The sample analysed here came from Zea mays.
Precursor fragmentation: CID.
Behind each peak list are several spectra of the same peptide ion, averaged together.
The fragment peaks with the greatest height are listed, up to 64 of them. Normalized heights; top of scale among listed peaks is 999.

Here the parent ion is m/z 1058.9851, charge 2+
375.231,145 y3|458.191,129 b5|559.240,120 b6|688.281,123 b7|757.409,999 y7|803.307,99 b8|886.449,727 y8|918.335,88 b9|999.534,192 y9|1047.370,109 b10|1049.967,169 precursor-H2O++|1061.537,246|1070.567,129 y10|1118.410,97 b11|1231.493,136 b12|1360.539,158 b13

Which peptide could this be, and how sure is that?
GSNQATEDDEAIEPADVLSR
Posterior probability: 0.99

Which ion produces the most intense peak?
You are looking at y7 at m/z 757.409, which corresponds to the last 7 residues (PADVLSR), charge 1+.

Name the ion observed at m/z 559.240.
m/z 559.240 is assigned as b6, that is, the first 6 residues (GSNQAT), charge 1+.

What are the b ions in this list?
b5, b6, b7, b8, b9, b10, b11, b12 and b13.